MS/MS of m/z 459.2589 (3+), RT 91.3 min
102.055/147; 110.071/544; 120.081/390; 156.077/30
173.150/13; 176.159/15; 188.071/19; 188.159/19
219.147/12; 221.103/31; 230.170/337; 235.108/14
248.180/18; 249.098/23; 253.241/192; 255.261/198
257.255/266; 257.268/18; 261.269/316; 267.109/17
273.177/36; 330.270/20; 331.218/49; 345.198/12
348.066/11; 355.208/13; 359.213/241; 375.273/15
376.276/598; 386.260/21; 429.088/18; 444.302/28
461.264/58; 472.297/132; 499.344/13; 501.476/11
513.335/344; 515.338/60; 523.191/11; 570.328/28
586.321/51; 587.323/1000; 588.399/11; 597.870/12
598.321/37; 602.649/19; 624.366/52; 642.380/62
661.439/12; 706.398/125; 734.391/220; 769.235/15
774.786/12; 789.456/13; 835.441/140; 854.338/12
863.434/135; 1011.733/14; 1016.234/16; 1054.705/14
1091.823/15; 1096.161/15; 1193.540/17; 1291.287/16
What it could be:
  (tmt)-ELDFEHK(tmt) (0.99)
Elemental formula: C57[13C]8H100N12[15N]2O18; Theoretical neutral mass: 1374.7549 Da; Error: -0.0 ppm; Share of listed intensity explained: 72%; Backbone bonds with an ion: 6 of 6; Measured neutral mass: 1374.755 Da
Fragment ions:
  102.055 immonium E
  110.071 immonium H
  120.081 immonium F
  230.170 cleaved tag
  249.098 int. EH-H2O
  267.109 int. EH
  331.218 a(1)
  359.213 b(1)
  376.276 y(1)
  444.302 a(2)
  472.297 b(2)
  513.335 y(2)
  587.323 b(3)
  624.366 y(3)-H2O
  642.380 y(3)
  706.398 a(4)
  734.391 b(4)
  835.441 a(5)
  863.434 b(5)

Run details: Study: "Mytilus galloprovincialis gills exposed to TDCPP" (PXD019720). Organism: Mytilus galloprovincialis. Sample details: run type: fraction series; material: gills; mixed conditions: control, solvent control (acetone) and TDCPP 10 µg/L at 7 and 28 days; extract: high pH reversed-phase peptide fraction; fraction: fraction 3. Cleaved with trypsin. For these measurements the instrument was LTQ Orbitrap Elite.